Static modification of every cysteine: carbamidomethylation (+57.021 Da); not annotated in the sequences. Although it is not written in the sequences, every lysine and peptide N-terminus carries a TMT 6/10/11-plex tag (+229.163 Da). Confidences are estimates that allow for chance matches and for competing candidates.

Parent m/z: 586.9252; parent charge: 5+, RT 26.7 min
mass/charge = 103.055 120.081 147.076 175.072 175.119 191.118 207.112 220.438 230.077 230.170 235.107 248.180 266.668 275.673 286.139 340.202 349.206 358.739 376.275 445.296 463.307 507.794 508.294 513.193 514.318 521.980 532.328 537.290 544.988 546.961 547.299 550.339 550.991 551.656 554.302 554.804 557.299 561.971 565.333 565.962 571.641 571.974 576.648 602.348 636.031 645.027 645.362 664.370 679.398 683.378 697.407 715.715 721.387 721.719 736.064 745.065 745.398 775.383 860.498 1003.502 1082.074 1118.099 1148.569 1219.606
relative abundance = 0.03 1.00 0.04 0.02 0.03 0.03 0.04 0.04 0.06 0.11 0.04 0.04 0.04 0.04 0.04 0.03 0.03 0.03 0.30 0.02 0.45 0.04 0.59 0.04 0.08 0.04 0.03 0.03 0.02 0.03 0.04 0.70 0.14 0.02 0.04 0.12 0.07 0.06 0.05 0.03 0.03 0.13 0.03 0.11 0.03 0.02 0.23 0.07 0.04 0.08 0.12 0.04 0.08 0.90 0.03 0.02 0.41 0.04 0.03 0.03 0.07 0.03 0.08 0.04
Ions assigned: 376.275 is y1, 463.307 is y2, 550.339 is y3, 275.673 is y3^2+, 697.407 is y4, 349.206 is y4^2+, 358.739 is b2^2+, 508.294 is b5^2+, 521.980 is b10^3+, 550.991 is b11^3+, 602.348 is b13^3+, 645.362 is b14^3+, 664.370 is b15^3+, 683.378 is b16^3+, 1082.074 is b17^2+, 721.719 is b17^3+, 745.398 is b18^3+, 445.296 is y2-H2O, 532.328 is y3-H2O, 266.668 is y3-H2O^2+, 679.398 is y4-H2O, 340.202 is y4-H2O^2+, 147.076 is int. SS-CO, 175.072 is int. SS, 207.112 is int. FS-CO, 230.077 is int. GGD, 235.107 is int. FS, 513.193 is int. PGEGGD, 120.081 is immonium F, 230.170 is intact tag
Rank 1: EKPSDPVRPVSPGEGGDAFSSK
Match confidence: 0.99
Calculated monoisotopic mass: 2929.5754 Da; Intensity explained: 79%; Backbone bonds with an ion: 13 of 21; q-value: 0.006; Species: Oceanidesulfovibrio marinus; Residues whose order the peaks leave open: E1-K2, P3-D5, P6-V10, P12-G13

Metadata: Source species: Oceanidesulfovibrio marinus. Experimental condition: run type: fraction series; strain: CS1; material: cells. Digestion: trypsin. Instrument: Q Exactive Plus; fragmentation: HCD.